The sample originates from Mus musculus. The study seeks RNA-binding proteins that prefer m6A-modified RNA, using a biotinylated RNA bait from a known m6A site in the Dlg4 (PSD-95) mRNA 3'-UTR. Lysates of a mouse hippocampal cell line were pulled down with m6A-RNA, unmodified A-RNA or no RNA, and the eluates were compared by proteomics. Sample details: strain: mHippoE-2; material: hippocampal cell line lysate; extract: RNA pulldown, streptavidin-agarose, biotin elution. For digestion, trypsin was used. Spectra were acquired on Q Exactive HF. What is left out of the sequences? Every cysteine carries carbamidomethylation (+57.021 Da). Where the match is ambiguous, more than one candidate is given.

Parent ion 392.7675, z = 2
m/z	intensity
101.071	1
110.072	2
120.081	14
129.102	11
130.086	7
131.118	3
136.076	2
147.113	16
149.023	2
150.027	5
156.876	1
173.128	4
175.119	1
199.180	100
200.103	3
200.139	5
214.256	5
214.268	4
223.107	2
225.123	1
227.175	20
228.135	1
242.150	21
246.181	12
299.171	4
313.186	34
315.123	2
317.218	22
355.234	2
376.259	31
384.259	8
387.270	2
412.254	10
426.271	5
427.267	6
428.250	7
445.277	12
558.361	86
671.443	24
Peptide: LILQAVK (confidence 0.70); else IILQAVK (confidence 0.25)
The sequence fits with Ile and with Leu.
Ions assigned (best match):
- 101.071: imm. Q
- 129.102: y1-H2O+
- 130.086: y1-NH3+
- 147.113: y1+
- 199.180: a2+
- 200.103: int. QA
- 227.175: b2+
- 242.150: int. LQ
- 246.181: y2+
- 299.171: int. QAV
- 313.186: int. LQA
- 317.218: y3+
- 355.234: int. ILQ
- 384.259: parent-NH3++
- 412.254: int. LQAV
- 426.271: int. ILQA
- 427.267: y4-H2O+
- 428.250: y4-NH3+
- 445.277: y4+
- 558.361: y5+
- 671.443: y6+